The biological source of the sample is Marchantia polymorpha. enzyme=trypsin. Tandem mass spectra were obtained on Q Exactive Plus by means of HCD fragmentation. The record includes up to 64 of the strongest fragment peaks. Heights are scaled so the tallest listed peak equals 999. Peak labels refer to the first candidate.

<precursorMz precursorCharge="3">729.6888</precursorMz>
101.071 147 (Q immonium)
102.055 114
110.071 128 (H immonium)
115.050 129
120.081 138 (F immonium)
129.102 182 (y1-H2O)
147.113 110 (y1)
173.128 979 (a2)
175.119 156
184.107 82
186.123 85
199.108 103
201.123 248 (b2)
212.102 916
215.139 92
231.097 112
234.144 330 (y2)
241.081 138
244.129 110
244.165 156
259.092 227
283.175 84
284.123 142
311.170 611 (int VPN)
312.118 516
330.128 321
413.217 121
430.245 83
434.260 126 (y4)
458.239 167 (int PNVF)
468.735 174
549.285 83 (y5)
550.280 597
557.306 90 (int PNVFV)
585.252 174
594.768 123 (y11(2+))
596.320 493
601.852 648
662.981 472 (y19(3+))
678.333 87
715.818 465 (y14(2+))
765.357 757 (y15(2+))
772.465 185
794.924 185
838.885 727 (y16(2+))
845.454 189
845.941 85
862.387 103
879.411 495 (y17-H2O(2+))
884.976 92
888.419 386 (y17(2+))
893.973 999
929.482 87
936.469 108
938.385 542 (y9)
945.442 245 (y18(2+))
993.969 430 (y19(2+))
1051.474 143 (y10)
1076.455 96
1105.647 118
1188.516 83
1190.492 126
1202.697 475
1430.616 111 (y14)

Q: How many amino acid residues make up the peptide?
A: 21 amino acid residues.

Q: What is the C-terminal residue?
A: The residue is lysine (K).

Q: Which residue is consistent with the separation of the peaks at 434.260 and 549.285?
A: The spacing of 115.025 matches aspartate (D), whose residue mass is 115.027.

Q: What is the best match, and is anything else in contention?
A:
1. TVPNVFVGGQHIGGC[Carbamidomethyl]DDTVSK [almost certain, 99%]